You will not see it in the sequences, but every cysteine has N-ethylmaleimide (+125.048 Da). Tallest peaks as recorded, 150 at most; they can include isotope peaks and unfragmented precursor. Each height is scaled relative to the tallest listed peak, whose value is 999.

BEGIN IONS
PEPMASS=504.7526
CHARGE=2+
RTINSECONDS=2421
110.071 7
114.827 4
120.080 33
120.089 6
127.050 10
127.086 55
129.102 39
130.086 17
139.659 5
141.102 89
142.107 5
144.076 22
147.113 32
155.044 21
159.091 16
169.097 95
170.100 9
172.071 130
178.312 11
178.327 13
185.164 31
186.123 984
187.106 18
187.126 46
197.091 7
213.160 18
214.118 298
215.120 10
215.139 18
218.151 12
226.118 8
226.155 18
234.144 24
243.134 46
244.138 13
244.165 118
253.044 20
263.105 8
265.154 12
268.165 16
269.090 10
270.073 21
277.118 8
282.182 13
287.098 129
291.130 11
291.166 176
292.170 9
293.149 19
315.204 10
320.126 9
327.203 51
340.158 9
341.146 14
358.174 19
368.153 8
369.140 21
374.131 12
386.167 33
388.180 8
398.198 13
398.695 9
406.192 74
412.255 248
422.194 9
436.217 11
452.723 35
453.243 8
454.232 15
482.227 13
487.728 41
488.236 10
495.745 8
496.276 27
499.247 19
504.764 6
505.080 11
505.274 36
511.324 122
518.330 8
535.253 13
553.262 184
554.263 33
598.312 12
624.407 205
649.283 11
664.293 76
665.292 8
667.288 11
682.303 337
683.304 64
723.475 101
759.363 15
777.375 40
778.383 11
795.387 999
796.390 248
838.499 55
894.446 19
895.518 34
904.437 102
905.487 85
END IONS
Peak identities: 147.113 is y1 | 234.144 is y2 | 291.166 is y3 | 406.192 is y4 | 553.262 is y5 | 682.303 is y6 | 795.387 is y7 | 398.198 is y7++ | 214.118 is b2 | 327.203 is b3 | 129.102 is y1-H2O | 130.086 is y1-NH3 | 388.180 is y4-H2O | 535.253 is y5-H2O | 664.293 is y6-H2O | 777.375 is y7-H2O | 197.091 is b2-NH3 | 186.123 is a2 | 495.745 is precursor-H2O++ | 185.164 is internal VI-CO | 213.160 is internal VI | 215.139 is internal IE-CO | 243.134 is internal IE | 277.118 is internal EF | 320.126 is internal FDG | 120.080 is imm. F | 187.126 is a2 isotope | 215.120 is b2 isotope | 244.138 is internal IE isotope | 292.170 is y3 isotope | 398.695 is y7++ isotope | 554.263 is y5 isotope | 665.292 is y6-H2O isotope | 683.304 is y6 isotope | 778.383 is y7-H2O isotope | 796.390 is y7 isotope
Interpretation: NVIEFDGSK
Confidence in the match: 99%
Calculated monoisotopic mass: 1007.4924 Da; Share of listed intensity explained: 63%; Cleavages seen: 7 of 8; Observed mass: 1007.491 Da; Stretches of unproven order: N1-V2
Probably mixed in: NGDVLVPAPK, charge 2, m/z 505.29; its peaks: 172.071 is b2 | 244.165 is y2 | 287.098 is b3 | 315.204 is y3 | 386.167 is b4 | 412.255 is y4 | 499.247 is b5 | 511.324 is y5 | 624.407 is y6 | 723.475 is y7 | 838.499 is y8 | 895.518 is y9

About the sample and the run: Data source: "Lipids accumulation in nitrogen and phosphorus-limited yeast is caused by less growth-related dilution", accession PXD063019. Species in the dataset: Yarrowia lipolytica and Rhodotorula toruloides. Conditions of this sample: strain: IFO0880; material: cells; method: label-free data-dependent acquisition, Orbitrap Fusion Lumos. The proteins were cleaved with trypsin. Tandem mass spectra were obtained by HCD.